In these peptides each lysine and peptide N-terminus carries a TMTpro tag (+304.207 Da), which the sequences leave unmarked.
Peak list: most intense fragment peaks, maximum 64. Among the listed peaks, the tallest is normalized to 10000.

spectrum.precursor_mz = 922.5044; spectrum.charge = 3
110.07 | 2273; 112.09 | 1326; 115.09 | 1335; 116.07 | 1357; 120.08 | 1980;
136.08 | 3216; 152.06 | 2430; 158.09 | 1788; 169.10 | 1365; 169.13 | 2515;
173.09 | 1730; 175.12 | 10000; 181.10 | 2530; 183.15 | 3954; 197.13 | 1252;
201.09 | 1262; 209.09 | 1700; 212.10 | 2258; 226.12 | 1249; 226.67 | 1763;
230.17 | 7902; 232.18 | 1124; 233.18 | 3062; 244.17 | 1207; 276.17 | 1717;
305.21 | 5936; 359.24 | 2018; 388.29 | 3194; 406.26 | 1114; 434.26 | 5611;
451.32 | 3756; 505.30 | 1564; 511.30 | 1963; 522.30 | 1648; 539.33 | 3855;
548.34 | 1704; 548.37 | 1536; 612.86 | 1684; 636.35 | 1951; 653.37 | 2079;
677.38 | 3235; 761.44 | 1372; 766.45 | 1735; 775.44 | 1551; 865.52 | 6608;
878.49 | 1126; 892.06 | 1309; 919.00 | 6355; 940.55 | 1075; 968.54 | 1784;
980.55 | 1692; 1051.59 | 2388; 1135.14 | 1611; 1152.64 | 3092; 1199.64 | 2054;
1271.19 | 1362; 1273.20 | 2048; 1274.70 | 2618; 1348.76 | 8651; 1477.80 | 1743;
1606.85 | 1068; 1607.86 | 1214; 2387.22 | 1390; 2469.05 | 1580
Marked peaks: 175.12 -> y1+ | 359.24 -> y3+ | 434.26 -> b1+ | 505.30 -> b2+ | 548.34 -> b5++ | 612.86 -> b6++ | 677.38 -> b7++ | 775.44 -> b9++ | 919.00 -> b12++ | 968.54 -> b13++ | 158.09 -> y1-NH3+ | 653.37 -> y6-CH4SO+ | 766.45 -> y7-CH4SO+ | 865.52 -> y8-CH4SO+ | 980.55 -> y9-CH4SO+ | 1051.59 -> y10-CH4SO+ | 1152.64 -> y11-CH4SO+ | 1348.76 -> y13-CH4SO+ | 1477.80 -> y14-CH4SO+ | 1606.85 -> y15-CH4SO+ | 539.33 -> b5-H2O++ | 406.26 -> a1+ | 112.09 -> imm. R-NH3 | 305.21 -> intact tag | 1607.86 -> y15-CH4SO+ 13C
Potential peptides:
1. EAGTKEEPVTADVINPM(ox)ALR (prob. 0.99)
PTMs: oxidation on M17 | Chemical formula: C107[13C]14H203N27[15N]4O39S | Monoisotopic mass: 2764.4926 Da | Precursor error: -0.5 ppm | Cleavages seen: 10 of 19 | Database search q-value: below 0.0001 | From protein: U4/U6.U5 tri-snRNP-associated protein 1 (SART1, O43290) | Order not shown by the fragments: G3-K5, P8-V9, T10-D12, I14-M17, A18-L19

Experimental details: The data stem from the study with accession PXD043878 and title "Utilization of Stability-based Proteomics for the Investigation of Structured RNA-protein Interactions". The sample material stems from Homo sapiens. Sample details: strain: LNCaP; material: nuclear lysate. The digesting enzyme was trypsin. Setup: Orbitrap Exploris 480, HCD.